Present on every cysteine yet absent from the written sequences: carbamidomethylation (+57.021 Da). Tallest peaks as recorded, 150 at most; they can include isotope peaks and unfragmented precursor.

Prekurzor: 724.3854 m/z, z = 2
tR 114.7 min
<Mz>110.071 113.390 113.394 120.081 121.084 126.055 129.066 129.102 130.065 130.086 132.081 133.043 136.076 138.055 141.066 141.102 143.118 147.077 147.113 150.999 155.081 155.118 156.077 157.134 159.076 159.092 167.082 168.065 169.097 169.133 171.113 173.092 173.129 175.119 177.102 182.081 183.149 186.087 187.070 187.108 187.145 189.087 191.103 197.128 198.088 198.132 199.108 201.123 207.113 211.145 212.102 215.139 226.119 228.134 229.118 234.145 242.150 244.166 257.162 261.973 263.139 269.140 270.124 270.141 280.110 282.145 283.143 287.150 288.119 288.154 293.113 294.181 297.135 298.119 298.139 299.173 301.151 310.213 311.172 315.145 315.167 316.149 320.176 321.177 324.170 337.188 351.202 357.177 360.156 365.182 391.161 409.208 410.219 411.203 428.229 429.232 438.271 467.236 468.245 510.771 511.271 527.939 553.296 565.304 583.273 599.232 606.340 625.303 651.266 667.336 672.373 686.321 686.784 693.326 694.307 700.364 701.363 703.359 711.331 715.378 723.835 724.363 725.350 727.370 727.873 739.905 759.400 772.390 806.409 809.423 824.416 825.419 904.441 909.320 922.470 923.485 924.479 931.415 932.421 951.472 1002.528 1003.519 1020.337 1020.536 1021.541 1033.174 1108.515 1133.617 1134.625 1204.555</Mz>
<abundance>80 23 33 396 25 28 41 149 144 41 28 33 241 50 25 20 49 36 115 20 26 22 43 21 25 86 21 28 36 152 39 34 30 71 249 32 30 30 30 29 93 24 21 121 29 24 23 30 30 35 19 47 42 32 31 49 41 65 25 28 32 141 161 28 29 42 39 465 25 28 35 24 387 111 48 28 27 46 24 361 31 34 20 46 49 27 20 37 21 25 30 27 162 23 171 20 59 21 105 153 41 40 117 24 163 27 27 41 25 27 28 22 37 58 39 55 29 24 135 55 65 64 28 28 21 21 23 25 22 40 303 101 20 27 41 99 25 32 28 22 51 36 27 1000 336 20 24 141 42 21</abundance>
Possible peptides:
1. QWIPVLQDFSSK | almost certain, 99%
Matched intensity: 62%
Bond coverage: 10 of 11
Protein match: Integrin alpha FG-GAP repeat containing 1 (ITFG1, Q2TBX9)
Organism: Bos taurus
Neutral mass: 1446.756 Da
Stretches of unproven order: Q1-W2
Matched peaks: 147.113 [y1+]; 234.145 [y2+]; 321.177 [y3+]; 468.245 [y4+]; 583.273 [y5+]; 711.331 [y6+]; 824.416 [y7+]; 923.485 [y8+]; 1020.536 [y9+]; 510.771 [y9++]; 1133.617 [y10+]; 315.145 [b2+]; 428.229 [b3+]; 129.102 [y1-H2O+]; 130.086 [y1-NH3+]; 693.326 [y6-H2O+]; 694.307 [y6-NH3+]; 806.409 [y7-H2O+]; 1002.528 [y9-H2O+]; 1003.519 [y9-NH3+]; 297.135 [b2-H2O+]; 298.119 [b2-NH3+]; 410.219 [b3-H2O+]; 411.203 [b3-NH3+]; 606.340 [b5-H2O+]; 287.150 [a2+]; 715.378 [precursor-H2O++]; 169.133 [PV-CO internal]; 183.149 [IP-CO internal]; 197.128 [PV internal]; 211.145 [IP internal]; 242.150 [LQ internal]; 310.213 [IPV internal]; 357.177 [LQD internal]; 391.161 [QDF internal]; 438.271 [PVLQ internal]; 553.296 [PVLQD internal]; 700.364 [PVLQDF internal]; 120.081 [imm. F]; 159.092 [imm. W]; 121.084 [imm. F iso1]; 198.132 [PV internal iso1]; 288.154 [a2+ iso1]; 298.139 [b2-H2O+ iso1]; 316.149 [b2+ iso1]; 429.232 [b3+ iso1]; 511.271 [y9++ iso1]; 701.363 [PVLQDF internal iso1]; 825.419 [y7+ iso1]; 1021.541 [y9+ iso1]; 1134.625 [y10+ iso1]

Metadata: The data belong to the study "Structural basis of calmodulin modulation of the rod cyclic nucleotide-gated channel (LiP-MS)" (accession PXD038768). Sample origin: Bos taurus. Recorded for this sample: material: rod outer segment membranes. Cleaved with trypsin. Instrument used: Orbitrap Exploris 480. Fragmentation used: HCD.